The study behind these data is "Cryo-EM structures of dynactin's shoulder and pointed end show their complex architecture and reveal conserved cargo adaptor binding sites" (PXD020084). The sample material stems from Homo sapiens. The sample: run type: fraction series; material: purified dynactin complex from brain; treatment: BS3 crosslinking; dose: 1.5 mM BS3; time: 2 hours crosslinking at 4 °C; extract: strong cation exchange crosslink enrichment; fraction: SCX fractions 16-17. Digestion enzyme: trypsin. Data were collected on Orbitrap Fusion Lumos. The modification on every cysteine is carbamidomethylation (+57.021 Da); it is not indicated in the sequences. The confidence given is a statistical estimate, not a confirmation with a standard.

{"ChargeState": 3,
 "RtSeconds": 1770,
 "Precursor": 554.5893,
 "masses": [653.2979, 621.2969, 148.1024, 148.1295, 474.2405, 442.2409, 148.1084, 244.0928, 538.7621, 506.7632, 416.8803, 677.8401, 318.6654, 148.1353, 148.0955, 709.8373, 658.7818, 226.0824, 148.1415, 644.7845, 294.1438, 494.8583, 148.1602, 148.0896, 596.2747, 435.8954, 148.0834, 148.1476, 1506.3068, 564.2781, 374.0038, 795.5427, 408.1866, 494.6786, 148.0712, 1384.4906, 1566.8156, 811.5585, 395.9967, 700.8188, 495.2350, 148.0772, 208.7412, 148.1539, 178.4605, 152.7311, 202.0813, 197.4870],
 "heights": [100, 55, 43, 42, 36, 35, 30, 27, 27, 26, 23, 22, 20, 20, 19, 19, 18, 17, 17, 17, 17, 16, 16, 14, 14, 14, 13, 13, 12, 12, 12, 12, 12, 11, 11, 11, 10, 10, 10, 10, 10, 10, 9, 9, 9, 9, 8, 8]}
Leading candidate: ENINDEPVDM(+15.99)SARR
Confidence in the match: 0.90
Molecular formula: C65H108N22O27S | Precursor mass error: -0.9 ppm | Protein: Transcriptional repressor p66-beta (GATAD2B, Q8WXI9) | Order not fixed by the main ion series: E1-N2, P7-D9, M10-R14
Peak assignments:
m/z 226.0824: b2-18
m/z 244.0928: b2
m/z 318.6654: y5^2+
m/z 442.2409: y8-64^2+
m/z 474.2405: y8^2+
m/z 506.7632: y9-64^2+
m/z 538.7621: y9^2+
m/z 564.2781: y10-64^2+
m/z 596.2747: y10^2+
m/z 621.2969: y11-64^2+
m/z 644.7845: y11-17^2+
m/z 653.2979: y11^2+
m/z 677.8401: y12-64^2+
m/z 709.8373: y12^2+